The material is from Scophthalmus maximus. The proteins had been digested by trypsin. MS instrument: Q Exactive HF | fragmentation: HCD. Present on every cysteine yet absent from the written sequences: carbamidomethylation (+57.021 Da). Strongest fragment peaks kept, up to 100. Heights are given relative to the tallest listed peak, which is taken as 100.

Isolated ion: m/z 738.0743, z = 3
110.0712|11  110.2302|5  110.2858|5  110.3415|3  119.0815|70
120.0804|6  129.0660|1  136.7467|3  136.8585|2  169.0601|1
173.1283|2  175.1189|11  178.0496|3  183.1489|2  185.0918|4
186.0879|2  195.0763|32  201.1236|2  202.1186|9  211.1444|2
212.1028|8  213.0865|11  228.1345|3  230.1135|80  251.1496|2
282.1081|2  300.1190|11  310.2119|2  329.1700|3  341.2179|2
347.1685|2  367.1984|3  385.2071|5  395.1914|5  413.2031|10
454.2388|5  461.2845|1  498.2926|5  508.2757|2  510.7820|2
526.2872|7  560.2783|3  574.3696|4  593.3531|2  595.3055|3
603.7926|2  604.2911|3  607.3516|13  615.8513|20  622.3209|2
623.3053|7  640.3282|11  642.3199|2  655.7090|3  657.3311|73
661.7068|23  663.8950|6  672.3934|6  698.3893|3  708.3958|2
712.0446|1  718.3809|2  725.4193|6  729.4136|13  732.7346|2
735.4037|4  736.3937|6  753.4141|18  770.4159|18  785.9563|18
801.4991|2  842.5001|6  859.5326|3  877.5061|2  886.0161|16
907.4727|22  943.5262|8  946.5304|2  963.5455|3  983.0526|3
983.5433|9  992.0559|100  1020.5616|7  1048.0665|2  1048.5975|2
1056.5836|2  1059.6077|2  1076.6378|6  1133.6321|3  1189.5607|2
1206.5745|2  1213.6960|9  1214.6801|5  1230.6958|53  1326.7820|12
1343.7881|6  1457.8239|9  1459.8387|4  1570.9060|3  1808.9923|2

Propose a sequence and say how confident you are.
{"TQPDSLLNLPLLHLPGGVGDR": 0.99}

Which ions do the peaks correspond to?
y1 (175.1189); y3 (347.1685); y6 (560.2783); y7 (657.3311); y7^2 (329.1700); y8 (770.4159); y9 (907.4727); y9^2 (454.2388); y10 (1020.5616); y10^2 (510.7820); y11 (1133.6321); y12 (1230.6958); y12^2 (615.8513); y13 (1343.7881); y13^2 (672.3934); y14 (1457.8239); y14^2 (729.4136); y15 (1570.9060); y15^2 (785.9563); y16^2 (842.5001); y17^2 (886.0161); y18^2 (943.5262); y19^2 (992.0559); y19^3 (661.7068); b2 (230.1135); y17-NH3^2 (877.5061); y19-H2O^2 (983.0526); y19-NH3^2 (983.5433); b2-H2O (212.1028); b2-NH3 (213.0865); a2 (202.1186); int. SL-CO (173.1283); int. LP-CO (183.1489); int. SL (201.1236); int. LP (211.1444); int. LN (228.1345); int. LH (251.1496); int. PDS-H2O (282.1081); int. PDS (300.1190); int. LLN (341.2179); int. PDSL (413.2031); int. PLLH (461.2845); int. PDSLL (526.2872); int. PLLHL (574.3696); int. PDSLLN (640.3282); immonium H (110.0712)